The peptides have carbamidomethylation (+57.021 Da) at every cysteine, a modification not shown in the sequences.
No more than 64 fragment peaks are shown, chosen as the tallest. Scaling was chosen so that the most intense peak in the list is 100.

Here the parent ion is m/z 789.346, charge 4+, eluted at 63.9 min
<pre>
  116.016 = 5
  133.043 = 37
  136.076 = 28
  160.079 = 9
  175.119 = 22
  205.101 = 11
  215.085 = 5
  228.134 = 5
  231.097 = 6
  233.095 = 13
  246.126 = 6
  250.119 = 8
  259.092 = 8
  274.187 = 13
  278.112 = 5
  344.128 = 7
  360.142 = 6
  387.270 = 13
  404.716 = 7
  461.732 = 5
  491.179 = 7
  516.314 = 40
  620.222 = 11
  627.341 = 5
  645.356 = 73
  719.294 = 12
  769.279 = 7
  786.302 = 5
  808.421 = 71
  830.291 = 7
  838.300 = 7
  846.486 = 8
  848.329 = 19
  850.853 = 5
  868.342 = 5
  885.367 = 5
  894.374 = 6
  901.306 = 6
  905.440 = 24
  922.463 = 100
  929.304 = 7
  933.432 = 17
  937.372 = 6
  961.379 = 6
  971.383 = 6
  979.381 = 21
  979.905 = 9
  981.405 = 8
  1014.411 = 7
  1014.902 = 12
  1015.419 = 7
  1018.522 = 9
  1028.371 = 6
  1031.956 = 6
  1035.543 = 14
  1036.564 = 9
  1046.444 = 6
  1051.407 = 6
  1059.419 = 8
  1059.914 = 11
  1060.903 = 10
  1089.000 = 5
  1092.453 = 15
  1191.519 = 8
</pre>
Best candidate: MTEEEVEMLVAGHEDSN(deam)GCINYEELVR
Match confidence: 90%
Formula: C130H204N34O51S3
Explained intensity: 77%
From protein: Isoform Smooth muscle of Myosin light polypeptide 6 (MYL6, P60660-2)
Protein positions: 120-146
Species: Homo sapiens
Observed mass: 3153.355 Da
Annotation: 133.043 is Imm-C(cam); 136.076 is Imm-Y; 175.119 is y1; 205.101 is a2; 215.085 is b2-18; 228.134 is internal IN; 231.097 is internal TE; 233.095 is b2; 250.119 is internal NY-28; 259.092 is internal EE; 274.187 is y2; 278.112 is internal NY; 344.128 is b3-18; 360.142 is internal TEE; 387.270 is y3; 404.716 is y6^2+; 461.732 is y7^2+; 491.179 is b4; 516.314 is y4; 620.222 is b5; 627.341 is y5-18; 645.356 is y5; 719.294 is b6; 808.421 is y6; 848.329 is b7; 850.853 is b15^2+; 885.367 is b16-18^2+; 894.374 is b16^2+; 905.440 is y7-17; 922.463 is y7; 971.383 is b18-18^2+; 979.381 is b8; 1018.522 is y8-17; 1031.956 is y18^2+; 1035.543 is y8; 1051.407 is b19-18^2+; 1092.453 is b9; 1191.519 is b10

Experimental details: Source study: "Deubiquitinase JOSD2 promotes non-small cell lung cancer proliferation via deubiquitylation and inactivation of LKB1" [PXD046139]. The sample under study is from Homo sapiens. Conditions of this sample: material: cell lysate affinity pull-down. The digestion used trypsin. Mass spectrometer Q Exactive Plus, fragmentation HCD.